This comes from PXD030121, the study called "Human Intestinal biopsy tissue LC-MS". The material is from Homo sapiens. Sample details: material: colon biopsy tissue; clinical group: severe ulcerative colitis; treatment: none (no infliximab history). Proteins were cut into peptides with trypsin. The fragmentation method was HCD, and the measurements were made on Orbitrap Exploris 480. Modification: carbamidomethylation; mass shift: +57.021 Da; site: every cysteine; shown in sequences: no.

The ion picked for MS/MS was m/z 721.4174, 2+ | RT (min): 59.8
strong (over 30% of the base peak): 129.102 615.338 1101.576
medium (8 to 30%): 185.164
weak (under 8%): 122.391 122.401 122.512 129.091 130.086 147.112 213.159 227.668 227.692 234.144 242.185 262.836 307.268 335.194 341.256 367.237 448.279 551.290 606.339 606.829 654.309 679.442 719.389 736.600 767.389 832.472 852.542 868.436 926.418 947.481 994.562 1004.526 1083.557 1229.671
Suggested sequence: VIKPGDLGVDLTSK - 99%
Modifications: none
Theoretical neutral mass: 1440.8188 Da
Error: +1.0 ppm
Matched intensity: 90%
Backbone bonds with an ion: 9 of 13
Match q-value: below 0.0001
Protein: Electron transfer flavoprotein subunit beta (ETFB, P38117)
Residues: 208-221
Taxon: Homo sapiens
Specificity: one end was not made by the enzyme
Explained peaks: 147.112 (y1+) | 234.144 (y2+) | 335.194 (y3+) | 448.279 (y4+) | 719.389 (y7+) | 832.472 (y8+) | 1004.526 (y10+) | 1101.576 (y11+) | 551.290 (y11++) | 1229.671 (y12+) | 615.338 (y12++) | 213.159 (b2+) | 341.256 (b3+) | 994.562 (b10+) | 129.102 (y1-H2O+) | 130.086 (y1-NH3+) | 1083.557 (y11-H2O+) | 606.339 (y12-H2O++) | 606.829 (y12-NH3++) | 185.164 (a2+) | 242.185 (internal-IK)